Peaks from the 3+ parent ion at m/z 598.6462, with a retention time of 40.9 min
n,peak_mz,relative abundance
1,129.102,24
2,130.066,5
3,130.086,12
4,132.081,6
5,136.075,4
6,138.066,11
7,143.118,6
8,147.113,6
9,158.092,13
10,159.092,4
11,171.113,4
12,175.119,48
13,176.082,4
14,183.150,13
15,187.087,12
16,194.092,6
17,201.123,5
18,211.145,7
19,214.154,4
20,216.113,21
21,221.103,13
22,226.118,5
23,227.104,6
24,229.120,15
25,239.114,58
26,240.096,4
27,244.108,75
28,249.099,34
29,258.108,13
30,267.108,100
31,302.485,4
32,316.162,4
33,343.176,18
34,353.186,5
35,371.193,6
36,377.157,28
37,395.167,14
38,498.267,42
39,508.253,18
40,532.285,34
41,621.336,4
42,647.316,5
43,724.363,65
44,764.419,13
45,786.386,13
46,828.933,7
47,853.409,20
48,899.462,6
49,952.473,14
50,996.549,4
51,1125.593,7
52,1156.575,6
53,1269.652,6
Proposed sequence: HEQLIQEIRDAGAGTR (confidence 0.99)
Calculated monoisotopic mass: 1792.9180 Da
Intensity explained: 51%
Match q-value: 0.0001
Measured neutral mass: 1792.917 Da
Order not fixed by the main ion series: Q6-R9, A11-T15
Peaks accounted for: 158.092 (y1-17); 175.119 (y1); 239.114 (a2); 240.096 (int(EQ-18)); 249.099 (b2-18); 258.108 (int(EQ)); 267.108 (b2); 316.162 (y3-17); 343.176 (int(RDA)); 371.193 (int(EQL)); 377.157 (b3-18); 395.167 (b3); 508.253 (b4); 532.285 (y6); 621.336 (b5); 647.316 (y7); 764.419 (y14(2+)); 786.386 (y8-17); 828.933 (y15(2+)); 899.462 (y9-17); 1156.575 (y11-17); 1269.652 (y12-17)

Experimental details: The sample is from Microbacterium sp. The sample: strain: HG3. Peptides were produced with trypsin as the protease. MS instrument: Q Exactive HF.